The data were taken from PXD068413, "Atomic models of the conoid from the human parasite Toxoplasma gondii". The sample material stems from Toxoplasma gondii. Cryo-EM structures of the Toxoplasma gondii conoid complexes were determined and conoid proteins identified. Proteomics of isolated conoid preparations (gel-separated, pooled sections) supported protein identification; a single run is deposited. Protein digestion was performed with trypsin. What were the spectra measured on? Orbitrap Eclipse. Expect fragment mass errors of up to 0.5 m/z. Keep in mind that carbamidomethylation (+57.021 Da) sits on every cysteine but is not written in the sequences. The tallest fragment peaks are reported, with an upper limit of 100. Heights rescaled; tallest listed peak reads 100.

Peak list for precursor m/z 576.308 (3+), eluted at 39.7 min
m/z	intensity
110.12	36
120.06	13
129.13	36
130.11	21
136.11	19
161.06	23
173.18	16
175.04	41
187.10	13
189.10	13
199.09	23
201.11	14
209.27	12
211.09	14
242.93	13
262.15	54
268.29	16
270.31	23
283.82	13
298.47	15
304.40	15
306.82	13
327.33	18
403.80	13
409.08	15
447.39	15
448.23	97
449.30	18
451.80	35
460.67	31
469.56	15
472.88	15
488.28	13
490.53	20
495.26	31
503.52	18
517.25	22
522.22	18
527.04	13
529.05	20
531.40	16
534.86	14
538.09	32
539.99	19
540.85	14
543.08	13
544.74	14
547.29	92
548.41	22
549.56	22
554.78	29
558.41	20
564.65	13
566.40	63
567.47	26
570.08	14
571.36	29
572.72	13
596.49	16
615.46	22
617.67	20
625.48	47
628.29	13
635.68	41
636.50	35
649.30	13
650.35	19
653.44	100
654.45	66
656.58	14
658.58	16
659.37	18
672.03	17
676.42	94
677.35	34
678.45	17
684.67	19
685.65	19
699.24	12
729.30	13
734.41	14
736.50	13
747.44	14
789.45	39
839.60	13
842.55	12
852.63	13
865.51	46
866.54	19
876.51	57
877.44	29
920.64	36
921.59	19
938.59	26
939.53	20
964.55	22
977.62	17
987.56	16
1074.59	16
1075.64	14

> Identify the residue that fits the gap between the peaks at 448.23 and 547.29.
Observed difference: 99.06. Matching residue: valine (V). Residue mass: 99.07.

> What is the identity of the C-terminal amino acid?
That is arginine (R).

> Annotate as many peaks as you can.
175.04: y1+ +R, 262.15: y2+ +S, 448.23: y4+ +GE, 547.29: y5+ +V, 676.42: y6+ +E, 789.45: y7+ +L, 876.51: y8+ +S, 1074.59: y10+ +PT, 538.09: y10++, 729.30: y15++, 270.31: b2+ +RL, 495.26: b5+ +PGA, 566.40: b6+ +A, 283.82: b6++, 653.44: b7+ +S, 327.33: b7++, 938.59: b10+ +PTS, 659.37: y6-NH3+, 129.13: a1+, 449.30: y4+ iso1, 548.41: y5+ iso1, 567.47: b6+ iso1, 677.35: y6+ iso1, 877.44: y8+ iso1

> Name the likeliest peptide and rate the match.
  RLPGAASPTSLEVGESR (prob. 0.99)